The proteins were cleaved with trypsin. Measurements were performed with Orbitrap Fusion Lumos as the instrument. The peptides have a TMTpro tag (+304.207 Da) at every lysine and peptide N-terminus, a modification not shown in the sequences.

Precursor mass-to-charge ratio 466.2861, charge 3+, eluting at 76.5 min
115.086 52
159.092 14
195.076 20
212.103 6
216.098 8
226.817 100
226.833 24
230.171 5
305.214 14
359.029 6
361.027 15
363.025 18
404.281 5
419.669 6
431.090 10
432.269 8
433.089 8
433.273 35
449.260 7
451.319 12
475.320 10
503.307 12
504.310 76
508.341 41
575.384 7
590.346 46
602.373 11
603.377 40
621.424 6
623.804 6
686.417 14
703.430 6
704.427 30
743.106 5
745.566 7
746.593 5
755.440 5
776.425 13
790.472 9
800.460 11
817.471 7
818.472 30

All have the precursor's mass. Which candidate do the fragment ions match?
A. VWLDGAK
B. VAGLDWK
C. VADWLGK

Answer: C (VADWLGK). Counting the matched b and y ions gives 3 for A, 3 for B and 7 for C.

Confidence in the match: 0.99
Peaks accounted for: b3 590.346 | y2 508.341 | Imm-W 159.092 | cleaved tag 305.214 | b4 776.425 | y1 451.319 | b2 475.320 | y4-NH3 790.472 | y3 621.424 | b1 404.281